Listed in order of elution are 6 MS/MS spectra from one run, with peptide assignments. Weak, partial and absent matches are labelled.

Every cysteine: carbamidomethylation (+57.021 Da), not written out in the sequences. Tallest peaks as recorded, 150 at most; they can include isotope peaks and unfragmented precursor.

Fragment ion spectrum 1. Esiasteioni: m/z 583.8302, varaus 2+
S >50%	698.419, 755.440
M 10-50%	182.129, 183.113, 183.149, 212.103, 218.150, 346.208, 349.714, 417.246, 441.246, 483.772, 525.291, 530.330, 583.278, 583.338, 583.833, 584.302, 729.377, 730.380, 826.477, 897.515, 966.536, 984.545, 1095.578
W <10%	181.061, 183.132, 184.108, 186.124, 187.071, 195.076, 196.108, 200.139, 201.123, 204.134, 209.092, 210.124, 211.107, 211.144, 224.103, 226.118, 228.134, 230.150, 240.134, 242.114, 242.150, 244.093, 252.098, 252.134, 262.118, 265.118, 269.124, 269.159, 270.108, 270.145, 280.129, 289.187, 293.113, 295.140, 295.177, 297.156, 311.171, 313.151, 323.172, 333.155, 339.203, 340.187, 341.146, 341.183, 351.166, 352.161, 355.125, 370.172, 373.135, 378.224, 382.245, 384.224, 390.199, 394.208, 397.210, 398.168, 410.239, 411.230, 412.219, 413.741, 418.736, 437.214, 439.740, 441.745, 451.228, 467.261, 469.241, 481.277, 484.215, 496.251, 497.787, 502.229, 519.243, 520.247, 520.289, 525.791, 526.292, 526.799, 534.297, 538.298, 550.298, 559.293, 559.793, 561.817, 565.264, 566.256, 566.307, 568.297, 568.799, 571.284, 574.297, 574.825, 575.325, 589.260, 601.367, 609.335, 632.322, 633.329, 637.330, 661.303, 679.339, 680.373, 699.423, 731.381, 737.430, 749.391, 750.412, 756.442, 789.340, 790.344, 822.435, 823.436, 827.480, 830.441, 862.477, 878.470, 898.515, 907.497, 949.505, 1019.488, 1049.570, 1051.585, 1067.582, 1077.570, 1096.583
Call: VTS(-18.01)AAGPALAGAAK (likely); alternatively VT(-18.01)SAAGPALAGAAK (long shot)
From protein: ATP synthase-like protein (CTHT_0058350, G0SCT4)
Observed mass: 1165.646 Da
Identified fragments, assuming the first: 218.15 y2, 289.19 y3, 346.21 y4, 417.25 y5, 530.33 y6, 601.37 y7, 698.42 y8, 349.71 y8(2+), 755.44 y9, 378.22 y9(2+), 826.48 y10, 413.74 y10(2+), 897.52 y11, 966.54 y12, 483.77 y12(2+), 1067.58 y13, 534.30 y13(2+), 201.12 b2, 270.15 b3, 341.18 b4, 412.22 b5, 469.24 b6, 637.33 b8, 750.41 b9, 878.47 b11, 949.51 b12, 200.14 y2-H2O, 1049.57 y13-H2O, 525.29 y13-H2O(2+), 183.11 b2-H2O, 252.13 b3-H2O, 323.17 b4-H2O, 394.21 b5-H2O, 451.23 b6-H2O, 242.15 a3, 384.22 a5, 441.25 a6, 609.34 a8, 574.83 p-H2O(2+), 583.83 p(2+), 212.10 int. S(-18.01)AA, 224.10 int. TS(-18.01)A-H2O, 226.12 int. AGP, 242.11 int. TS(-18.01)A, 269.12 int. S(-18.01)AAG, 297.16 int. AAGP, 313.15 int. TS(-18.01)AA, 339.20 int. GPAL, 410.24 int. PALAG, 481.28 int. PALAGA, 525.79 y13-H2O(2+) 13C, 526.29 y13-H2O(2+) 13C2, 575.33 p-H2O(2+) 13C, 699.42 y8 13C, 756.44 y9 13C, 827.48 y10 13C, 898.52 y11 13C

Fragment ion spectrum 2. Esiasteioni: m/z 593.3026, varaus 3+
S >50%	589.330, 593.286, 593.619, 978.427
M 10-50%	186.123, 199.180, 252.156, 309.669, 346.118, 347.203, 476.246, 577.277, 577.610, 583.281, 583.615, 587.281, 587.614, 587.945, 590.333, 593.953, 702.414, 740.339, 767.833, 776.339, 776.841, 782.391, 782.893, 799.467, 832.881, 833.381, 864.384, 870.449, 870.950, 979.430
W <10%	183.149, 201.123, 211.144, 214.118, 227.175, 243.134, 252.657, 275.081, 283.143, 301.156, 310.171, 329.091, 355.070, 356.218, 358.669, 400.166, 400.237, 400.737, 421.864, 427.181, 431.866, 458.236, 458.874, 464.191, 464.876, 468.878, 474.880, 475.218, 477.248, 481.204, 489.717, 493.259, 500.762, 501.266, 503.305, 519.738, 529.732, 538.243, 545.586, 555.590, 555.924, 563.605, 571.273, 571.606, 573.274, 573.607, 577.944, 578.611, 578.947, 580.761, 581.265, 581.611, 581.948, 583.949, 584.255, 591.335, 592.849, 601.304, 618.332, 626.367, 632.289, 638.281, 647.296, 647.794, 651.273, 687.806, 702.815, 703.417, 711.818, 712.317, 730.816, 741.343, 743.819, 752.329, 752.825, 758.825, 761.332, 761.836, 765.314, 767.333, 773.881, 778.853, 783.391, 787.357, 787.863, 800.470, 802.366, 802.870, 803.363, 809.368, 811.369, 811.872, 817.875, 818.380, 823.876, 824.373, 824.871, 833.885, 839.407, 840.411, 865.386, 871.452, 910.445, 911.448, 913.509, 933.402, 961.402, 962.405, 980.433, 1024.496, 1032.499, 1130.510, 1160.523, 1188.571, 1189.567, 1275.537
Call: NVYRESDNPLIETAR picked at isotope +1 (near certain)
Molecular formula: C75H121N23O27
From protein: Mitochondrial import inner membrane translocase subunit TIM44 (CTHT_0056450, G0SC98)
Observed mass: 1776.886 Da (M+1 peak)
Identified fragments: 347.20 y3, 476.25 y4, 589.33 y5, 702.41 y6, 799.47 y7, 400.24 y7(2+), 913.51 y8, 782.39 y13(2+), 214.12 b2, 864.38 b7, 978.43 b8, 489.72 b8(2+), 538.24 b9(2+), 1188.57 b10, 458.24 y4-H2O, 773.88 y13-NH3(2+), 961.40 b8-NH3, 481.20 b8-NH3(2+), 529.73 b9-NH3(2+), 186.12 a2, 356.22 int. LIE, 400.74 y7(2+) 13C, 477.25 y4 13C, 590.33 y5 13C, 591.34 y5 13C2, 703.42 y6 13C, 782.89 y13(2+) 13C, 783.39 y13(2+) 13C2, 800.47 y7 13C, 865.39 b7 13C, 962.41 b8-NH3 13C, 979.43 b8 13C, 980.43 b8 13C2, 1189.57 b10 13C

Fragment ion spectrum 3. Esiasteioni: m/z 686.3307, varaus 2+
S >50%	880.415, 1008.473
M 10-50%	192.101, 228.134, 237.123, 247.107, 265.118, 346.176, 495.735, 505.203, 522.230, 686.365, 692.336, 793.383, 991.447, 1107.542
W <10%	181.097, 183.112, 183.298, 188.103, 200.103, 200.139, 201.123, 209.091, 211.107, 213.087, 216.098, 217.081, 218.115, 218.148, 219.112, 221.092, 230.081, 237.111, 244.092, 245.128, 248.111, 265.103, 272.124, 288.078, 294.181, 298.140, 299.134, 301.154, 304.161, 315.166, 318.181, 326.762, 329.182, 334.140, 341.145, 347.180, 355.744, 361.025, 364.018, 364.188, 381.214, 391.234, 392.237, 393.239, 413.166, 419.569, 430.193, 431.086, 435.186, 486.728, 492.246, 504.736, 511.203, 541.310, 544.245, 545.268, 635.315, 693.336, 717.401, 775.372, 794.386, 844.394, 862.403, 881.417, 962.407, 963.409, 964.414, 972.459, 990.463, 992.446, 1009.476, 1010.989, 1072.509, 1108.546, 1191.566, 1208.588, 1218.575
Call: YTVQSTGIW(+31.99)ER (very likely)
Molecular formula: C60H90N16O21
Precursor error: +0.1 ppm
From protein: NADH-ubiquinone oxidoreductase-like protein (CTHT_0063510, G0SEF0)
Observed mass: 1370.647 Da
Identified fragments: 304.16 y2, 522.23 y3, 635.32 y4, 692.34 y5, 793.38 y6, 880.42 y7, 1008.47 y8, 504.74 y8(2+), 1107.54 y9, 1208.59 y10, 265.12 b2, 364.19 b3, 492.25 b4, 505.20 y3-NH3, 775.37 y6-H2O, 862.40 y7-H2O, 990.46 y8-H2O, 991.45 y8-NH3, 495.74 y8-H2O(2+), 545.27 y9-H2O(2+), 1191.57 y10-NH3, 247.11 b2-H2O, 346.18 b3-H2O, 237.12 a2, 183.11 int. TV-H2O, 188.10 int. QS-CO, 200.14 int. VQ-CO, 201.12 int. TV, 216.10 int. QS, 228.13 int. VQ, 315.17 int. VQS, 329.18 int. TVQ, 248.11 b2-H2O 13C, 347.18 b3-H2O 13C, 693.34 y5 13C, 794.39 y6 13C, 881.42 y7 13C, 992.45 y8-NH3 13C, 1009.48 y8 13C, 1108.55 y9 13C

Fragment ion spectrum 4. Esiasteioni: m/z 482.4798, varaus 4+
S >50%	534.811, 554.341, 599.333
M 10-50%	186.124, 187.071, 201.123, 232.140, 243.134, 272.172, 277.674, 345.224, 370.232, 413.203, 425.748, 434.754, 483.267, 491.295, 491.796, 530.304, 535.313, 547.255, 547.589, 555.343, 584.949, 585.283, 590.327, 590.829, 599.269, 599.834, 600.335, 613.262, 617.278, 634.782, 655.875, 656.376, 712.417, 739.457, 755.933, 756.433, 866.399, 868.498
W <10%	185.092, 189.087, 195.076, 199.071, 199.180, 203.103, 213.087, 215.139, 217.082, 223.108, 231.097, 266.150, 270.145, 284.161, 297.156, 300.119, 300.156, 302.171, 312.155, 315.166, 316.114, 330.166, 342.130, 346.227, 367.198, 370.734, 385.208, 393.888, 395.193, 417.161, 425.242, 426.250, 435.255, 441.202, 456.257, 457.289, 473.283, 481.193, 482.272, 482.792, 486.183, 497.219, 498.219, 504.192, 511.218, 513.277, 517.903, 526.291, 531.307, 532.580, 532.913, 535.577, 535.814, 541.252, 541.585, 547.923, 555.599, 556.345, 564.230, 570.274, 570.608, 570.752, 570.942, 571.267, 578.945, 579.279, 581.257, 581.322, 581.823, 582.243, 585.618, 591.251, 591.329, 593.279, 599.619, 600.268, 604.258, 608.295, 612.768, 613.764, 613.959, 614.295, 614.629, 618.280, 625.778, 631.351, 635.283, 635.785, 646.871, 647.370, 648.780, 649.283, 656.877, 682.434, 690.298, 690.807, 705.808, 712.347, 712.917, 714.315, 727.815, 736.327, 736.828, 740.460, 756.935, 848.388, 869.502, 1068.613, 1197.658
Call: SSLGEHTATVFGATGQLGR, carrying a calcium ion in place of two protons (+37.947 Da) at an undetermined site (very likely)
From protein: NADH dehydrogenase (Ubiquinone)-like protein (CTHT_0048740, G0SB35)
Observed mass: 1925.890 Da
Identified fragments: 232.14 y2, 345.22 y3, 473.28 y4, 530.30 y5, 631.35 y6, 547.26 y16(3+), 584.95 y17(3+), 613.96 y18(3+), 511.22 b10(2+), 613.26 b12(2+), 648.78 b13(2+), 727.82 b15(2+), 848.39 b17(2+), 456.26 y4-NH3, 513.28 y5-NH3, 270.15 b3-H2O, 316.11 b6-H2O(2+), 604.26 b12-H2O(2+), 690.30 b14-H2O(2+), 346.23 y3 13C, 531.31 y5 13C, 547.59 y16(3+) 13C, 547.92 y16(3+) 13C2, 585.28 y17(3+) 13C, 585.62 y17(3+) 13C2, 613.76 b12(2+) 13C, 614.30 y18(3+) 13C, 614.63 y18(3+) 13C2, 649.28 b13(2+) 13C

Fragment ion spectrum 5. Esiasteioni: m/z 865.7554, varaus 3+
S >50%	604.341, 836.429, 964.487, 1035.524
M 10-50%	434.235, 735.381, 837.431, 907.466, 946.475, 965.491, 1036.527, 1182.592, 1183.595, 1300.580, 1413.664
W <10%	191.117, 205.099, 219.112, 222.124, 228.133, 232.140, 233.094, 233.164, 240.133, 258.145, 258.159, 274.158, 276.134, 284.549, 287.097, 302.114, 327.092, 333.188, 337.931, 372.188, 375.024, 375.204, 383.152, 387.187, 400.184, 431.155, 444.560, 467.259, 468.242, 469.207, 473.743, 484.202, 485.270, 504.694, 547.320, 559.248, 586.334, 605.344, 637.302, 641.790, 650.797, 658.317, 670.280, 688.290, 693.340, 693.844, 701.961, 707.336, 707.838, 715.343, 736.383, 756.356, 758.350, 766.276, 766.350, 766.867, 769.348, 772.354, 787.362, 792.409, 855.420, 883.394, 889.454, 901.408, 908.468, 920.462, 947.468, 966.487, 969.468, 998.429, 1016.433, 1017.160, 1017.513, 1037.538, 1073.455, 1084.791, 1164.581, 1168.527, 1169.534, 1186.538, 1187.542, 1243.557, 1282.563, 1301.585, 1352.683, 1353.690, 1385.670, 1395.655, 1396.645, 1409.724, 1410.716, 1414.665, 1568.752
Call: EKEDWVNN(+0.98)GIGGLFAGATMGLTTGR (near certain)
Molecular formula: C112H175N31O38S
Precursor error: +0.3 ppm
From protein: NADH-ubiquinone oxidoreductase-like protein (CTHT_0016630, G0S2B3)
Observed mass: 2594.244 Da
Identified fragments: 232.14 y2, 333.19 y3, 434.24 y4, 547.32 y5, 604.34 y6, 735.38 y7, 836.43 y8, 907.47 y9, 964.49 y10, 1035.52 y11, 1182.59 y12, 1409.72 y15, 258.15 b2, 387.19 b3, 688.29 b5, 787.36 b6, 901.41 b7, 1016.43 b8, 1073.46 b9, 1186.54 b10, 1243.56 b11, 1300.58 b12, 650.80 b12(2+), 1413.66 b13, 707.34 b13(2+), 586.33 y6-H2O, 889.45 y9-H2O, 946.48 y10-H2O, 473.74 y10-H2O(2+), 1017.51 y11-H2O, 1164.58 y12-H2O, 240.13 b2-H2O, 484.20 b4-H2O, 670.28 b5-H2O, 769.35 b6-H2O, 883.39 b7-H2O, 998.43 b8-H2O, 1168.53 b10-H2O, 1282.56 b12-H2O, 641.79 b12-H2O(2+), 1395.66 b13-H2O, 772.35 b14-NH3(2+), 1385.67 a13, 191.12 int. FA-CO, 205.10 int. TM-CO, 219.11 int. FA, 228.13 int. GIG, 233.09 int. TM, 276.13 int. FAG, 287.10 int. NN(+0.98)G, 302.11 int. DW, 375.20 int. GGLF, 400.18 int. NN(+0.98)GI, 431.16 int. EDW, 559.25 int. KEDW, 605.34 y6 13C, 736.38 y7 13C, 837.43 y8 13C, 908.47 y9 13C, 965.49 y10 13C, 966.49 y10 13C2, 1036.53 y11 13C, 1037.54 y11 13C2, 1169.53 b10-H2O 13C, 1183.60 y12 13C, 1187.54 b10 13C, 1301.59 b12 13C, 1410.72 y15 13C, 1414.67 b13 13C

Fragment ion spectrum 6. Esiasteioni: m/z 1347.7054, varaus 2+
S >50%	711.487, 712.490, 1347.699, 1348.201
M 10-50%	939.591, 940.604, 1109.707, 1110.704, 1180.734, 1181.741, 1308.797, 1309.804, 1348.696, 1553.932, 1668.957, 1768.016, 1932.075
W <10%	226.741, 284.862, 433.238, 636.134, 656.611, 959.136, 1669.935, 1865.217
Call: GFNSATGEYVDMIQAGILDPLKVVR picked at isotope +1 (toss-up)
Observed mass: 2693.396 Da (M+1 peak)
Identified fragments: 711.49 y6, 939.59 y8, 1109.71 y10, 1180.73 y11, 1308.80 y12, 712.49 y6 13C, 1110.70 y10 13C, 1181.74 y11 13C, 1309.80 y12 13C

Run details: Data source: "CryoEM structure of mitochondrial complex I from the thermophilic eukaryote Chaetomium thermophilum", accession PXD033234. The sample was prepared from Thermochaetoides thermophila. Purified complex I reduced with TCEP, alkylated with IAA, digested on S-Trap, C18 desalted; nanoLC on 50 cm C18 column, 45 min gradient, Orbitrap Fusion Lumos data-dependent HCD. Experimental condition: material: purified mitochondrial complex I. The protease used was trypsin. Measured on Orbitrap Fusion Lumos (HCD).